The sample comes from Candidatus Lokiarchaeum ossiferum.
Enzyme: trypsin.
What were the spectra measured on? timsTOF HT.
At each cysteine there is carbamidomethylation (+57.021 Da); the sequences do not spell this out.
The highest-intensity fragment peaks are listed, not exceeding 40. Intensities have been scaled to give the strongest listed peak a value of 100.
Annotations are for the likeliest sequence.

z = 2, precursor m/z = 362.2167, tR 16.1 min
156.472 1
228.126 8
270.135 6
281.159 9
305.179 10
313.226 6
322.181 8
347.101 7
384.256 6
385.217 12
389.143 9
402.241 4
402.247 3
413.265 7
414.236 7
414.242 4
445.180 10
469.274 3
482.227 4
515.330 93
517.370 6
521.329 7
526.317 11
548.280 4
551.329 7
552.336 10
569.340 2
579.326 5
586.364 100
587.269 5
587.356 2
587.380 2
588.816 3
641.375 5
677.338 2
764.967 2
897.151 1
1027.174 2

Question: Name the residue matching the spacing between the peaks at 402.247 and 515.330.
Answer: Subtraction gives 113.083, which matches the residue mass of leucine or isoleucine (L/I) (113.084).

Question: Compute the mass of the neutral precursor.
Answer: 722.419 Da, from (m/z − 1.00728) × 2.

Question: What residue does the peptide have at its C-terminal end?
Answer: Residue: arginine (R).

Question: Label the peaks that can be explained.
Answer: 402.25 (y4), 515.33 (y5), 586.36 (y6), 322.18 (b3), 385.22 (y4-NH3), 569.34 (y6-NH3)

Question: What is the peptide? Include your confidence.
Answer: HAIGGIR - 0.90

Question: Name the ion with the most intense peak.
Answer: The signal at m/z 586.364 is annotated y6: the last 6 residues (AIGGIR), charge 1+.

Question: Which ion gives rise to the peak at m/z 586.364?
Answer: m/z 586.364 represents y6, namely the last 6 residues (AIGGIR), charge 1+.